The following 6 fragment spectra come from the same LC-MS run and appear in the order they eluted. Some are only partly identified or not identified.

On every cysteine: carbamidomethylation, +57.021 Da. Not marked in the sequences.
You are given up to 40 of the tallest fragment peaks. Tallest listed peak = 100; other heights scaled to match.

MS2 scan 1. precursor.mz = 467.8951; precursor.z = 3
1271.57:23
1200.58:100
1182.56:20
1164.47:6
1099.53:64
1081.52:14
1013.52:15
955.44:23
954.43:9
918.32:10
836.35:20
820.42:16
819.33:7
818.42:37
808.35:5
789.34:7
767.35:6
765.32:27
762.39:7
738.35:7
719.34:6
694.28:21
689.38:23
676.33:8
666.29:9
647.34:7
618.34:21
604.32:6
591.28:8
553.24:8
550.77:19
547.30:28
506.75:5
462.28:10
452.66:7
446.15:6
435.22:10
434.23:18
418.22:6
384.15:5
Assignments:
547.30 → y(5)
618.34 → y(6)
689.38 → y(7)
818.42 → y(8)
506.75 → y(10)^2
1099.53 → y(11)
1200.58 → y(12)
1081.52 → y(11)-H2O
1182.56 → y(12)-H2O
694.28 → b(7)-H2O
765.32 → b(8)-H2O
836.35 → b(9)-H2O
Best match: EATSGHEAALSAEK as its M+1 isotope
Probability correct: 0.99
Mods: none; Chemical formula: C57H93N17O24; Taxon: Periconia digitata

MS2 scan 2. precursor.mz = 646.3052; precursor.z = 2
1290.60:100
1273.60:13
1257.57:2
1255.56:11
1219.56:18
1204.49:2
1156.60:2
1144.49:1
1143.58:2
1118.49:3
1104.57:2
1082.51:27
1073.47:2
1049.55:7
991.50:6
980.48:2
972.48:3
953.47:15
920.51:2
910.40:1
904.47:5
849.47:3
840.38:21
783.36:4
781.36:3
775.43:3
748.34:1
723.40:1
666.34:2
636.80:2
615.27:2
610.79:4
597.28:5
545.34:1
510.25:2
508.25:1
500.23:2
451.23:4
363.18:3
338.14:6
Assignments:
363.18 → y(3)
510.25 → y(4)
597.28 → y(5)
783.36 → y(6)
840.38 → y(7)
953.47 → y(8)
1082.51 → y(9)
1219.56 → y(10)
338.14 → b(3)
451.23 → b(4)
508.25 → b(5)
781.36 → b(7)
1144.49 → b(10)
636.80 → p-H2O^2
1290.60 → p
Best match: AHELGWSFSEK as its M+1 isotope
Probability correct: 0.99
Mods: none; Chemical formula: C59H83N15O18; Taxon: Periconia digitata

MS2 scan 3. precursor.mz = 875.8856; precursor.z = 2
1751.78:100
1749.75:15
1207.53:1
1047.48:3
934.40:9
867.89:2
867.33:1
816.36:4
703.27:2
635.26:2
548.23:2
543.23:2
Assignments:
548.23 → y(4)
635.26 → y(5)
934.40 → y(8)
1047.48 → y(9)
1207.53 → y(10)
543.23 → b(5)
703.27 → b(6)
816.36 → b(7)
1749.75 → p
Best match: NLEDACLPTTSDEER as its M+1 isotope
Probability correct: 0.90
Mods: only the fixed ones; Chemical formula: C69H112N20O31S; Taxon: Periconia digitata

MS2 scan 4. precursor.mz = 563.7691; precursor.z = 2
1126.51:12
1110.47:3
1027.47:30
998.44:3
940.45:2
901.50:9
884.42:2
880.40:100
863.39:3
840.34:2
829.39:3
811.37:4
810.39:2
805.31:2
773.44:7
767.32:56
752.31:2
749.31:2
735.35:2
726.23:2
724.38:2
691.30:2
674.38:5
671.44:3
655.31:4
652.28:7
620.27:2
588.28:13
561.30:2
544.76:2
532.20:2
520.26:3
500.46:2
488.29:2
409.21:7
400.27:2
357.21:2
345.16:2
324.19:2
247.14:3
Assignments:
409.21 → y(3)
767.32 → y(6)
880.40 → y(7)
1027.47 → y(8)
247.14 → b(2)
749.31 → y(6)-H2O
Best match: VFLDDQFDK
Probability correct: 0.99
Mods: none; Chemical formula: C52H75N11O17; Taxon: Periconia digitata

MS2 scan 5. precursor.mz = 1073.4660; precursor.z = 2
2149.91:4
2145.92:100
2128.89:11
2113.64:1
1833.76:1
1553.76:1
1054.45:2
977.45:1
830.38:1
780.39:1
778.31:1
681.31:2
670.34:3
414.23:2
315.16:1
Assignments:
681.31 → y(6)
780.39 → y(7)
1054.45 → y(9)
315.16 → b(3)
414.23 → b(4)
670.34 → b(6)
830.38 → b(7)
977.45 → b(8)
2145.92 → p
Best match: SNLVQQCFDNCVNGFESK
Probability correct: 0.90
Mods: only the fixed ones; Chemical formula: C89H136N26O32S2; Taxon: Periconia digitata

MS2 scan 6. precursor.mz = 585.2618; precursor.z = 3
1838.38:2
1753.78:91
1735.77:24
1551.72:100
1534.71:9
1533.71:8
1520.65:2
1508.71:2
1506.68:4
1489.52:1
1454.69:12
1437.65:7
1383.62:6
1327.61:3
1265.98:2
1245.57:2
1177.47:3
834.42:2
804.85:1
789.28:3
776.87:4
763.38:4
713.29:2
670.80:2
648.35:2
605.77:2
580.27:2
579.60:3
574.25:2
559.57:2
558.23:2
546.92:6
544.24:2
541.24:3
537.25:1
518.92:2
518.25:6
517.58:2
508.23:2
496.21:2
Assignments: -
Best match: no confident match

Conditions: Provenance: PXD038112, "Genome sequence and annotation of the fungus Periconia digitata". The sample was obtained from Periconia digitata. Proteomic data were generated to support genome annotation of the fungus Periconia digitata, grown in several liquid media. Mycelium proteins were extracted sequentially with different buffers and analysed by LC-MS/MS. Experimental condition: strain: Y3 (CNCM I-4278); material: mycelium. The digesting enzyme was trypsin. MS used: timsTOF Pro.